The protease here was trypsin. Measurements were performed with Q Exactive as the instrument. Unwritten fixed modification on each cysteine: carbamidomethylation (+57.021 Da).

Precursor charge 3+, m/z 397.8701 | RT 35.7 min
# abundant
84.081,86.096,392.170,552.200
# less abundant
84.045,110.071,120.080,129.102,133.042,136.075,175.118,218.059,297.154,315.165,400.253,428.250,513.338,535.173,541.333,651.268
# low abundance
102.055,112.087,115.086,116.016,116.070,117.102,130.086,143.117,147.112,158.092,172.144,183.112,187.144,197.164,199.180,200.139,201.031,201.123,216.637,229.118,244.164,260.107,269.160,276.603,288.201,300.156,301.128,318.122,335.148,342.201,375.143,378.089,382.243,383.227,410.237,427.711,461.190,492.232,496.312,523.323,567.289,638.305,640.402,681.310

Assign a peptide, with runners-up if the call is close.
KADLIVCGCR
ID confidence: near certain, 99%

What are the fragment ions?
175.118 is y1, 335.148 is y2, 392.170 is y3, 552.200 is y4, 276.603 is y4++, 651.268 is y5, 200.139 is b2, 315.165 is b3, 428.250 is b4, 541.333 is b5, 640.402 is b6, 158.092 is y1-NH3, 318.122 is y2-NH3, 375.143 is y3-NH3, 535.173 is y4-NH3, 183.112 is b2-NH3, 297.154 is b3-H2O, 410.237 is b4-H2O, 523.323 is b5-H2O, 172.144 is a2, 400.253 is a4, 513.338 is a5, 201.123 is internal-DL-CO, 218.059 is internal-CG, 229.118 is internal-DL, 260.107 is internal-VC, 300.156 is internal-ADL, 342.201 is internal-DLI, 378.089 is internal-CGC, 84.081 is immonium K-NH3, 86.096 is immonium L/I, 112.087 is immonium R-NH3, 133.042 is immonium C(cam)

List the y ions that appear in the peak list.
y1, y2, y3, y4 and y5.